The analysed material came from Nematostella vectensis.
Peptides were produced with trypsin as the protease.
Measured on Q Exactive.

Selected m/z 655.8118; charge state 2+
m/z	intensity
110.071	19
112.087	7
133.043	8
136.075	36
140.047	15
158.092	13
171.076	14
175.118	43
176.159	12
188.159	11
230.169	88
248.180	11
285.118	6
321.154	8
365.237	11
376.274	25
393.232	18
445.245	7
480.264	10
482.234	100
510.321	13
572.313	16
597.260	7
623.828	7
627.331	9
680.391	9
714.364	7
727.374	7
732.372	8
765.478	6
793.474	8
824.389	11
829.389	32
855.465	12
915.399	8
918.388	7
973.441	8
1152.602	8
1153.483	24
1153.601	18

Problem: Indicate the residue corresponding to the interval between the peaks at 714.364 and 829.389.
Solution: Gap of 115.025 observed, consistent with residue mass 115.027 for asparagine (N) with deamidation.

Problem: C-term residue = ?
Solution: Residue: arginine (R).

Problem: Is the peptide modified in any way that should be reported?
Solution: Yes, namely a TMT 6/10/11-plex tag on the N-terminus and deamidation on N5.

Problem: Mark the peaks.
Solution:
  112.087 imm. R-NH3
  136.075 imm. Y
  158.092 y1-NH3
  175.118 y1
  230.169 cleaved tag
  321.154 y2-NH3
  365.237 a1
  393.232 b1
  480.264 b2
  482.234 y4
  597.260 y5
  627.331 b3
  714.364 b4
  829.389 b5
  918.388 y8
  973.441 b7

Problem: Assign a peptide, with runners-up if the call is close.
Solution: [TMT6plex]-YSFSN[Deamidated]SGYR
Reliability: 99%